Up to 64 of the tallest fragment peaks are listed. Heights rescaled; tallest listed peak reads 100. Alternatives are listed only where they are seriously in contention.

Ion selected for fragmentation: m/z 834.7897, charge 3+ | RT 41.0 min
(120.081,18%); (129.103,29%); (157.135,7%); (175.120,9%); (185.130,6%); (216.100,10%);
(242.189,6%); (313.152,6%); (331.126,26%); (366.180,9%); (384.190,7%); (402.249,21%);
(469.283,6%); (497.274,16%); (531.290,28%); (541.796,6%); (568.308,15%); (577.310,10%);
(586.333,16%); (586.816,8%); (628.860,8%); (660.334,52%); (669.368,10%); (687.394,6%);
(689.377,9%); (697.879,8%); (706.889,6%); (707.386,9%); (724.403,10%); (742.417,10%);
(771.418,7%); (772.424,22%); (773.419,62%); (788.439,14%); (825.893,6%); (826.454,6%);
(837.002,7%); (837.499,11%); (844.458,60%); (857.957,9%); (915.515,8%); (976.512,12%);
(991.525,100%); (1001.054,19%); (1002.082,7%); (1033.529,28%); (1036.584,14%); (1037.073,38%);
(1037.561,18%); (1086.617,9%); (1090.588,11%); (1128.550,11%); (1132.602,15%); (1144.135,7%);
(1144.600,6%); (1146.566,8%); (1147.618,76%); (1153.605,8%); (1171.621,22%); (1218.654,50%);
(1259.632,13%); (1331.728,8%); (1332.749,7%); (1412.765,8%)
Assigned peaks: y1 = 175.120, y4 = 402.249, y5 = 531.290, y6 = 660.334, y7 = 773.419, y8 = 844.458, y9 = 991.525, y10 = 1090.588, y11 = 1147.618, y12 = 1218.654, y13 = 1331.728, y18^2 = 857.957, b2 = 242.189, b6 = 687.394, b7 = 788.439, b12 = 1171.621, b15 = 1412.765, b15^2 = 706.889, y8-18 = 826.454, b7-17 = 771.418, b11-18^2 = 541.796, b12-18 = 1153.605, b12-18^2 = 577.310, b15-18^2 = 697.879, int AI-28 = 157.135, int AI = 185.130, int GGT = 216.100, int TPGG = 313.152, int PGGTA = 384.190, int PGGTAI = 497.274, imm F = 120.081, b15^2 M+1 = 707.386
Match: LKNMVTTPGGTAIAGVFALEEGGLR [near certain]
Precursor mass error: +6.4 ppm; Backbone bonds with an ion: 14 of 24; Measured neutral mass: 2501.347 Da

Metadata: Sampled organism(s): Desulfofundulus sp. TPOSR. The sample: strain: TPOSR (DSM 110707); genome: GCF_011393055.1; material: cells; treatment: lactate (20 mM) as electron donor; time: mid-exponential phase. The digesting enzyme was trypsin. Instrument and fragmentation method: Orbitrap Exploris 480, HCD.